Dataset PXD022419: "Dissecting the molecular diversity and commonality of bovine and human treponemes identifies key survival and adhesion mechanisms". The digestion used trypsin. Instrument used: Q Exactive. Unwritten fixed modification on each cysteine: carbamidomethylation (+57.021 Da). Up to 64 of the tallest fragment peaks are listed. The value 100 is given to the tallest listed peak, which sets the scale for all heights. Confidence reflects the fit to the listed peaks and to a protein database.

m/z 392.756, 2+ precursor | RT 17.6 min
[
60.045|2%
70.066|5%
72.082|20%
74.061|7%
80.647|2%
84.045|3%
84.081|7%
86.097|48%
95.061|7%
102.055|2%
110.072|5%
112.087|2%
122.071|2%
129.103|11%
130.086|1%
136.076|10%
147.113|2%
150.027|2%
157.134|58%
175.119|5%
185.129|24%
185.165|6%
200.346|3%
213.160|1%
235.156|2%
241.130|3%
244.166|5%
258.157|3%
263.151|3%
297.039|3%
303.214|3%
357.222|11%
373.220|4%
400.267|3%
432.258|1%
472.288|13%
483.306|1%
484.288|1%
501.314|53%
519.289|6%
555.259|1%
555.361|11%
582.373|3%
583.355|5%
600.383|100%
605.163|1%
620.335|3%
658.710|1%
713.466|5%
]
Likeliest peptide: ALVTRPK (confidence 99%)
Mods: none
Formula: C35H65N11O9
Calculated monoisotopic mass: 783.4967 Da
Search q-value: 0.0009
Precursor neutral mass: 783.497 Da
Stretches of unproven order: none
Fragment ions: y1 +K = 147.113; y2 +P = 244.166; y3 +R = 400.267; y4 +T = 501.314; y5 +V = 600.383; y6 +L = 713.466; b2 +AL = 185.129; y1-H2O = 129.103; y1-NH3 = 130.086; y4-H2O = 483.306; y4-NH3 = 484.288; y5-H2O = 582.373; y5-NH3 = 583.355; a2 = 157.134; internal LV-CO = 185.165; internal LV = 213.160; internal TR = 258.157; internal VTR = 357.222; P immonium = 70.066; V immonium = 72.082; T immonium = 74.061; K-NH3 immonium = 84.081; L/I immonium = 86.097; R-NH3 immonium = 112.087